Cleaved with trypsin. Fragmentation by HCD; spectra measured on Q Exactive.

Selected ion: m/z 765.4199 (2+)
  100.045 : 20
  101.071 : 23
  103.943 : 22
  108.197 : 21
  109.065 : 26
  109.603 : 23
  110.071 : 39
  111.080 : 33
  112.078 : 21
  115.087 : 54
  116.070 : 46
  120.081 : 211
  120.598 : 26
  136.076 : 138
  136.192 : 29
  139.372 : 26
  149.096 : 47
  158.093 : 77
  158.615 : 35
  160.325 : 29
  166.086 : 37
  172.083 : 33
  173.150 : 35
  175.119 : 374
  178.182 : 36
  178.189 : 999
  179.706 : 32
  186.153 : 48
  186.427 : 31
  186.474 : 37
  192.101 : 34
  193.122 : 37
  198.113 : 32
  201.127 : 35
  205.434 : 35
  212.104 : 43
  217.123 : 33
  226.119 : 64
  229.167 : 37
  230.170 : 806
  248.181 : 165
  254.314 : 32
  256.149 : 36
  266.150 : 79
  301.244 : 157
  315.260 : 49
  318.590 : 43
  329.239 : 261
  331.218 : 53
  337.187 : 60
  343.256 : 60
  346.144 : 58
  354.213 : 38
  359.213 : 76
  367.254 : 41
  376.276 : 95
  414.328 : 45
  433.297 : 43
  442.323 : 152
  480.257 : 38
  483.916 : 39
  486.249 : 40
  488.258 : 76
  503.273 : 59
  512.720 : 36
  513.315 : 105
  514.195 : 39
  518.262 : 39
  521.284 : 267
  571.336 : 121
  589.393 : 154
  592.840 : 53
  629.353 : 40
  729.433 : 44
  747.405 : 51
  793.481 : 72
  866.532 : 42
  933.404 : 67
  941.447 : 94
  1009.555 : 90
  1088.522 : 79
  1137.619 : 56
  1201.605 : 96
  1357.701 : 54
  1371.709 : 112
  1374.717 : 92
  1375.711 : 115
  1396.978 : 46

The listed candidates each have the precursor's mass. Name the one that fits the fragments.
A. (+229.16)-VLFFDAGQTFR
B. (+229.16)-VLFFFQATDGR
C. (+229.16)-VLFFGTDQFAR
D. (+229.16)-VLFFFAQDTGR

Best fit: C
Matched b and y ions: 7 for A, 7 for B, 11 for C and 7 for D.

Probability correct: 99%
Fragment assignments:
y(1) +R 175.119
y(4) +QFA 521.284
y(8) 941.447
y(9) +F 1088.522
y(10) +L 1201.605
b(1) +(+229.16)-V 329.239
b(2) +L 442.323
b(3) +F 589.393
b(5) +FG 793.481
b(7) +TD 1009.555
b(8) +Q 1137.619
y(1)-17 158.093
y(4)-18 503.273
a(1) 301.244
a(2) 414.328
Q immonium 101.071
F immonium 120.081
cleaved tag 230.170